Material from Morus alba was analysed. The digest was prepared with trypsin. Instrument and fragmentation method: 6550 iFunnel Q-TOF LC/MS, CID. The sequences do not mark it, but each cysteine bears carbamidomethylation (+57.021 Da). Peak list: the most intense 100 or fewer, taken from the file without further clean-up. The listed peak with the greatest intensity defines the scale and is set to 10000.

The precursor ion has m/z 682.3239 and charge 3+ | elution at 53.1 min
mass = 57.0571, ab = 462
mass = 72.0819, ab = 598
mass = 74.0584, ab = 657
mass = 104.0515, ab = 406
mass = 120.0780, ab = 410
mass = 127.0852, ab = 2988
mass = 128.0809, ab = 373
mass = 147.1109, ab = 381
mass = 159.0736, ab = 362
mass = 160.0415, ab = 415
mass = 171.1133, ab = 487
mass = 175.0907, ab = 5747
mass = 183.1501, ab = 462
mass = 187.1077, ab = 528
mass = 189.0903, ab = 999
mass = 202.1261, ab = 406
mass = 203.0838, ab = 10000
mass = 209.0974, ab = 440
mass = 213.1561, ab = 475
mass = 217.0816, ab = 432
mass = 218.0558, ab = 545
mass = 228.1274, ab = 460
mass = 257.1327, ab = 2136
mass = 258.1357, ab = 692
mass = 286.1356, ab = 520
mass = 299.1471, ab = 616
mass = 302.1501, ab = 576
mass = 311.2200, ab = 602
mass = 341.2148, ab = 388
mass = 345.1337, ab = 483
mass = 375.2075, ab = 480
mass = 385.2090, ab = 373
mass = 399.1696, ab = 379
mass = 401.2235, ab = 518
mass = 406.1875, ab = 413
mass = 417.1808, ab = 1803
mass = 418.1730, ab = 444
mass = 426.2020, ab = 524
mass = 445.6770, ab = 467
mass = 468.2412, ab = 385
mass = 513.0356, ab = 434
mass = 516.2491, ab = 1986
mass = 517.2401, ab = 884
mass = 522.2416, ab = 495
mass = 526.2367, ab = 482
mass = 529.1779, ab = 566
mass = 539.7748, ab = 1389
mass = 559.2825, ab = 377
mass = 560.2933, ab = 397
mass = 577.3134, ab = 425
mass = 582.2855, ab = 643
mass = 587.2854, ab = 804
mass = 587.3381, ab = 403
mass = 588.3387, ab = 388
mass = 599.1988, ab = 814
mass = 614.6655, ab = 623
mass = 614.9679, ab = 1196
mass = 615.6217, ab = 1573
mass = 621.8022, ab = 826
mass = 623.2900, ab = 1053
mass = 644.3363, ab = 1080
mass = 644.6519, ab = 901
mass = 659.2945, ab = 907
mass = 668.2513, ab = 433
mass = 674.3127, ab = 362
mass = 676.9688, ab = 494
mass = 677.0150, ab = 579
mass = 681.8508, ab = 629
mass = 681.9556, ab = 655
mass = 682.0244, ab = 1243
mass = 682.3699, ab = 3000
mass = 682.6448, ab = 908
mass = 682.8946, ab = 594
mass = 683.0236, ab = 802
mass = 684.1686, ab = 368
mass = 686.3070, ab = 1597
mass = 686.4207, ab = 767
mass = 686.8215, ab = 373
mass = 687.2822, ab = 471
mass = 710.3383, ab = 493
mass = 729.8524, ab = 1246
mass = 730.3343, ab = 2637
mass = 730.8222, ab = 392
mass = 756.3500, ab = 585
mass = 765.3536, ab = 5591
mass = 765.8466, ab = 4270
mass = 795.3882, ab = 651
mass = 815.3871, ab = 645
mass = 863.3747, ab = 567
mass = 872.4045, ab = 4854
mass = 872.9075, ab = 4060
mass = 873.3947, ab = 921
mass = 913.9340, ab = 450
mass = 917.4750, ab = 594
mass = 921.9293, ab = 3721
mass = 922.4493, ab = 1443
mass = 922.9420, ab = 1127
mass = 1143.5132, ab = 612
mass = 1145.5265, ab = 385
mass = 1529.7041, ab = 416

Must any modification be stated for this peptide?
Negative.

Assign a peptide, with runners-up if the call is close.
AMVDVASEVGADAVAHGCTGK
Certainty: 99%

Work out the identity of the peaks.
mz,ion
72.0819,imm V
104.0515,imm M
147.1109,y1
171.1133,int VA
175.0907,a2
187.1077,y2-17
203.0838,b2
217.0816,int SE
302.1501,b3
385.2090,int VDVA
399.1696,b4-18
417.1808,b4
516.2491,b5
522.2416,y5
587.2854,b6
621.8022,y13^2
659.2945,y6
674.3127,b7
686.3070,y14^2
730.3343,y7
756.3500,y16-18^2
765.3536,y16^2
872.4045,y18^2
872.9075,y18^2 13C
921.9293,y19^2
1143.5132,y12
1145.5265,b12
1529.7041,y16

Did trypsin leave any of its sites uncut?
Count: 0.